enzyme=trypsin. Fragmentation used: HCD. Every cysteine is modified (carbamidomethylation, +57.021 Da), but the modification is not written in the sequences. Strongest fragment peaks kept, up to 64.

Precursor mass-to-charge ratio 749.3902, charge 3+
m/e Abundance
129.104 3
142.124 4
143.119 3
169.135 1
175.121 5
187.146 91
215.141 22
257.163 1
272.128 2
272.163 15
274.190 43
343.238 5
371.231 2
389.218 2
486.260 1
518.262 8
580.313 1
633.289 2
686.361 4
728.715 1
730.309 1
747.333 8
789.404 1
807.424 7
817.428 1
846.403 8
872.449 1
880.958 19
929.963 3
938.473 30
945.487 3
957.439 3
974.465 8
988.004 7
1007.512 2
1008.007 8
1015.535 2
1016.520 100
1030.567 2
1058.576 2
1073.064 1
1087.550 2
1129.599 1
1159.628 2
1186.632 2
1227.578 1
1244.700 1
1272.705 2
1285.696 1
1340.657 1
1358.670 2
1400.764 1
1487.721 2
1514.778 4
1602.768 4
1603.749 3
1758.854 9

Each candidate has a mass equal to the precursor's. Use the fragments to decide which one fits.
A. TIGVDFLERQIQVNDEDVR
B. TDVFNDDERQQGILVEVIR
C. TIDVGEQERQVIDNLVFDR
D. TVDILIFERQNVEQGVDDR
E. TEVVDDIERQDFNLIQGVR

Choice A, TIGVDFLERQIQVNDEDVR.

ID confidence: high, 99%
Assignments: y1 at 175.121 | y2 at 274.190 | y3 at 389.218 | y4 at 518.262 | y5 at 633.289 | y6 at 747.333 | y7 at 846.403 | y8 at 974.465 | y9 at 1087.550 | y11 2+ at 686.361 | y13 2+ at 807.424 | y14 2+ at 880.958 | y15 2+ at 938.473 | y16 2+ at 988.004 | y17 2+ at 1016.520 | y18 2+ at 1073.064 | b2 at 215.141 | b3 at 272.163 | b4 at 371.231 | b5 at 486.260 | b10 at 1159.628 | b10 2+ at 580.313 | b11 at 1272.705 | b12 at 1400.764 | y2-NH3 at 257.163 | y6-NH3 at 730.309 | y8-NH3 at 957.439 | y14-NH3 2+ at 872.449 | y15-NH3 2+ at 929.963 | y17-H2O 2+ at 1007.512 | y17-NH3 2+ at 1008.007 | a2 at 187.146 | a4 at 343.238 | internal-GVD at 272.128